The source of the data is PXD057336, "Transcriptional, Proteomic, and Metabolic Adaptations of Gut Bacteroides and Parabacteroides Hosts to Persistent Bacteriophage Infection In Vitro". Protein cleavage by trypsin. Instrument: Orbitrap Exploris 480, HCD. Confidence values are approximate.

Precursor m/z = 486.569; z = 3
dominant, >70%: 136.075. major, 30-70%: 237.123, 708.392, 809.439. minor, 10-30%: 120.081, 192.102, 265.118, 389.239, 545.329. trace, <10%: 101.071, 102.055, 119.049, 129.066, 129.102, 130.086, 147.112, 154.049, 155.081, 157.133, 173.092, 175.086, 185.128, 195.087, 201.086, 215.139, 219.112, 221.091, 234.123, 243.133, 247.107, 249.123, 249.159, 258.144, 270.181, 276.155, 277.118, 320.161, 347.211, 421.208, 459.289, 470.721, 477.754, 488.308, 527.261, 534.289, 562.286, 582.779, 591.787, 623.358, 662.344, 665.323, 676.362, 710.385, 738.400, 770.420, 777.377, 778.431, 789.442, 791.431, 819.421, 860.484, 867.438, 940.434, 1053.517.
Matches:
* GAFEIYDTEREK | 0.99
Mods: none
Molecular formula: C64H96N16O23
Share of listed intensity explained: 36%
Bond coverage: 8 of 11
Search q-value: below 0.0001
Measured neutral mass: 1456.685 Da
Marked peaks: 136.075 (Y immonium) | 120.081 (F immonium) | 147.112 (y1) | 276.155 (y2) | 129.102 (y1-H2O) | 101.071 (a2) | 258.144 (y2-H2O) | 940.434 (y7) | 777.377 (y6) | 527.261 (y8²⁺) | 129.066 (b2) | 102.055 (E immonium) | 130.086 (y1-NH3) | 470.721 (y7²⁺) | 591.787 (y9²⁺) | 1053.517 (y8) | 662.344 (y5) | 665.323 (y10²⁺)